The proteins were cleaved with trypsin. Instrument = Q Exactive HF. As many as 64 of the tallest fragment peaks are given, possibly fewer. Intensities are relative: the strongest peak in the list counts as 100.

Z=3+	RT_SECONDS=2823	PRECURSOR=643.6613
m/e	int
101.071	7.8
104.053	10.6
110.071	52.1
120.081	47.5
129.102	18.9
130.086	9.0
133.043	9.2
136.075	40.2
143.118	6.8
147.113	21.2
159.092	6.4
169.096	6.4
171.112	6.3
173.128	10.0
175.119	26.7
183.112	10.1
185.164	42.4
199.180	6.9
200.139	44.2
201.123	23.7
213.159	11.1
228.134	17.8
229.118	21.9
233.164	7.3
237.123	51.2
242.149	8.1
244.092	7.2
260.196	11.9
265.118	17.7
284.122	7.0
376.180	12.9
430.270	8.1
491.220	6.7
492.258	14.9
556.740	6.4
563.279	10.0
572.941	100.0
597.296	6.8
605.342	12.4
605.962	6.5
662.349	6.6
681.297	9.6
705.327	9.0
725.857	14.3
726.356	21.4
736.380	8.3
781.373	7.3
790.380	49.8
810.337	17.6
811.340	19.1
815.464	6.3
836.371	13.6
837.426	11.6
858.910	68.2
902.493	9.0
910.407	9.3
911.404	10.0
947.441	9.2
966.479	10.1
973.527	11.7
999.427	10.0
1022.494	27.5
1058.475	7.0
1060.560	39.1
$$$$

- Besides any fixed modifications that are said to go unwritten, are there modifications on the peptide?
  No reportable modification.

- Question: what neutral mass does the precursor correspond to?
  The expression (m/z − 1.00728) × 3 evaluates to 1927.962 Da.

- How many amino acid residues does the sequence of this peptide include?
  Residue count: 16.

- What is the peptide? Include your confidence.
  #1 LVHENRVDETMLSMVR (99%)

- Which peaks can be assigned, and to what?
  immonium M = 104.053, immonium H = 110.071, y1 = 175.119, a2 = 185.164, b2 = 213.159, y4 = 492.258, y14³⁺ = 572.941, b10²⁺ = 597.296, y5 = 605.342, y15³⁺ = 605.962, y12²⁺ = 725.857, y12²⁺ 13C = 726.356, y6 = 736.380, y13-H2O²⁺ = 781.373, y13²⁺ = 790.380, y7 = 837.426, y14²⁺ = 858.910, y8 = 966.479
Another precursor seems to contribute: NLSASNAALDALK, charge 2, m/z 644.35; its peaks: y1 = 147.113, b2 = 228.134, y2 = 260.196, y8 = 815.464, y9 = 902.493, y10 = 973.527, y11 = 1060.560